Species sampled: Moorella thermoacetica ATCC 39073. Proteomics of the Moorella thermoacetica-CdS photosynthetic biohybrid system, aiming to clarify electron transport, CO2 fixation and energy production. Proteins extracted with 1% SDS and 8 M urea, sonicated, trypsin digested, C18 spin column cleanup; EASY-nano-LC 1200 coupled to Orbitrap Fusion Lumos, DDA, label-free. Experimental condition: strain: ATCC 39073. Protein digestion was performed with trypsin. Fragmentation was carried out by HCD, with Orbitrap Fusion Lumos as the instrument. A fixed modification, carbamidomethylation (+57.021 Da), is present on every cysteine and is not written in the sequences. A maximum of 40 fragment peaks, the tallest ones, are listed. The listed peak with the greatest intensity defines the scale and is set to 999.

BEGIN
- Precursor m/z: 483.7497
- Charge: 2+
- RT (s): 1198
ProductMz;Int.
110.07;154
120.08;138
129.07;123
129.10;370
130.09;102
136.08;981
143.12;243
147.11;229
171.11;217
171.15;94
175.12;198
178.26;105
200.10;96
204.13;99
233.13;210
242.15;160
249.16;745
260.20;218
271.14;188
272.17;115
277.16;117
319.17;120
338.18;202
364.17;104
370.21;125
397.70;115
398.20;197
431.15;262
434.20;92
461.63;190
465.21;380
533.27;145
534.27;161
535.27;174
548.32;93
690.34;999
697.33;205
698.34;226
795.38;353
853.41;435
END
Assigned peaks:
| m/z | ion |
|---|---|
| 129.10 | y1-H2O+ |
| 130.09 | y1-NH3+ |
| 136.08 | imm. Y |
| 147.11 | y1+ |
| 249.16 | a2+ |
| 260.20 | y2+ |
| 277.16 | b2+ |
| 431.15 | internal-SNND |
| 690.34 | y6+ |
| 853.41 | y7+ |
Leading candidate: LYSNNDLK - 0.99
PTMs: none
Share of listed intensity explained: 47%
Cleavages seen: 4 of 7
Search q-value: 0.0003
Order taken from the database: S3-D6